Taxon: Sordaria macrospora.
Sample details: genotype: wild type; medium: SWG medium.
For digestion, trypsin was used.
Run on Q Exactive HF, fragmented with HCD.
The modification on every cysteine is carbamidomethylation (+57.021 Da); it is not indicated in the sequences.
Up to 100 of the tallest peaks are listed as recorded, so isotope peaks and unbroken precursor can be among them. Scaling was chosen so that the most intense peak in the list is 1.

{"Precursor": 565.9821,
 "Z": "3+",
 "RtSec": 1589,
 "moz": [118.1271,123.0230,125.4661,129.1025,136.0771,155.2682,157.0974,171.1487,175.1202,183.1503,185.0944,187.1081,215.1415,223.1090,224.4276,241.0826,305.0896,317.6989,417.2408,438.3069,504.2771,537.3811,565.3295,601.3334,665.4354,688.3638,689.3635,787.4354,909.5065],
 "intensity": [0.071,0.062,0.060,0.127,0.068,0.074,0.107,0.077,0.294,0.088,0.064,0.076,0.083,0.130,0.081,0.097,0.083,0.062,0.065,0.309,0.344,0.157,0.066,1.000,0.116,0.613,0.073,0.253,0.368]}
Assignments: y5 = 601.3334; y6 = 688.3638; b8 = 909.5065; y4 = 504.2771; b4 = 438.3069; y1 = 175.1202; y7 = 787.4354; b5 = 537.3811; b6 = 665.4354; int. SP-28 = 157.0974; int. VS = 187.1081; y6+i = 689.3635; y3 = 417.2408; int. SP = 185.0944
Possible sequences:
- KPIVVQEDVSPSLER, probability 99%
Modified residues: none
Chemical formula: C74H126N20O25
Monoisotopic mass: 1694.9203 Da
Cleavages seen: 9 of 14
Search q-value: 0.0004
Protein's organism: Sordaria macrospora